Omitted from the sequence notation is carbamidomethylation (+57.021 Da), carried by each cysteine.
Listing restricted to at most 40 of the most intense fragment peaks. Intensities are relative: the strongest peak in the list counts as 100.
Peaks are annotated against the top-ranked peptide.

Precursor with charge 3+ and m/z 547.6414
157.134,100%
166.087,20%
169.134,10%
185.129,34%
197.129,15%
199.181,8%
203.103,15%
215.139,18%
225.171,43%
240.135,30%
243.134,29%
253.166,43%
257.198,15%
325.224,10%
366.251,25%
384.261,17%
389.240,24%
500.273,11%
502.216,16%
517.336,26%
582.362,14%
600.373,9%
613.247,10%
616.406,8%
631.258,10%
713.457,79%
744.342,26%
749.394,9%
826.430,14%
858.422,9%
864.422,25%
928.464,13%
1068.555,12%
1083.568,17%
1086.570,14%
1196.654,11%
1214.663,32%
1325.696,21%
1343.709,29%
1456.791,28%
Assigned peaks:
- a2, 157.134
- internal-PV-CO, 169.134
- b2, 185.129
- internal-PV, 197.129
- y2-H2O, 243.134
- internal-KK, 257.198
- internal-PVK, 325.224
- y3, 389.240
- internal-IEKE, 500.273
- internal-KEED, 502.216
- y4, 517.336
- internal-PVKKE, 582.362
- y5, 616.406
- y6, 713.457
- b8, 928.464
- y9-H2O, 1068.555
- y9, 1086.570
- y10-H2O, 1196.654
- y10, 1214.663
- y11-H2O, 1325.696
- y11, 1343.709
- y12, 1456.791
Call: AIIEKEEDPVKKEL
Assignment confidence: 99%
Other contenders: nothing close
Elemental formula: C73H125N17O25 | Theoretical neutral mass: 1639.9033 Da | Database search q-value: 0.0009 | Protein's organism: Caenorhabditis elegans | Precursor neutral mass: 1639.902 Da | Residues whose order the peaks leave open: A1-I2, E6-D8, K12-L14

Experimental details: Organism of origin: Caenorhabditis elegans. Recorded for this sample: strain: syp-4::ha(ie29); gfp::cosa-1(meIs8); genotype: HA-tagged SYP-4, GFP-tagged COSA-1; material: meiotic nuclei from germline; time: young adult (48 hours after L1); medium: peptone-enriched nematode growth medium with E. coli OP50; treatment: bait: anti-HA antibody (SYP-4::HA); extract: anti-HA immunoprecipitation, in-gel digestion. enzyme=chymotrypsin.